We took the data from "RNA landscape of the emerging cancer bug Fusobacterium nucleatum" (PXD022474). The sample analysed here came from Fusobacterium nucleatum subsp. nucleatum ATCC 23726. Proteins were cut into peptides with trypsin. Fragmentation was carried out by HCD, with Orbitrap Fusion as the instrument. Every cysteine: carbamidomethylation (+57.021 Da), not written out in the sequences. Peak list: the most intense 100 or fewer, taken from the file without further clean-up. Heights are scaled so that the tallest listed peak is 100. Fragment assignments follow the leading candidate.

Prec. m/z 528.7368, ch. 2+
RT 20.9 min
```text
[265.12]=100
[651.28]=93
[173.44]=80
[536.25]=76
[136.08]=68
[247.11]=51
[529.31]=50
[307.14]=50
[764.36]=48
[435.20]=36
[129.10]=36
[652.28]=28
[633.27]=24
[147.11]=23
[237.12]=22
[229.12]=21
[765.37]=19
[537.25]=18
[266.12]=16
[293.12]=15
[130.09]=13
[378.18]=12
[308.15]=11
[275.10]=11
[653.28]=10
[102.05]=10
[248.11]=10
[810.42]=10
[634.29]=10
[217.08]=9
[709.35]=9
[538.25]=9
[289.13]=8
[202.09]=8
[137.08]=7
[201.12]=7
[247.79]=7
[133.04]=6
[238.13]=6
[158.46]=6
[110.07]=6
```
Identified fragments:
ion	m/z
y1 +K	147.11
y2 +C	307.14
y3 +A	378.18
y4 +G	435.20
y5 +T	536.25
y6 +D	651.28
y7 +L	764.36
b2 +EY	293.12
y1-H2O	129.10
y1-NH3	130.09
y2-H2O	289.13
y6-H2O	633.27
b2-H2O	275.10
a1	102.05
a2	265.12
internal LD-CO	201.12
internal DT	217.08
internal LD	229.12
Imm-C(cam)	133.04
Imm-Y	136.08
Imm-Y+i	137.08
a2+i	266.12
y2+i	308.15
y5+i	537.25
y6+i	652.28
y6+2i	653.28
y7+i	765.37
Shortlist:
  EYLDTGACK (near certain)
Mods: only the fixed ones; Elemental formula: C44H69N11O17S; Calculated mass: 1055.4594 Da; Share of listed intensity explained: 73%; Backbone bonds with an ion: 7 of 8; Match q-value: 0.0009; Measured neutral mass: 1055.459 Da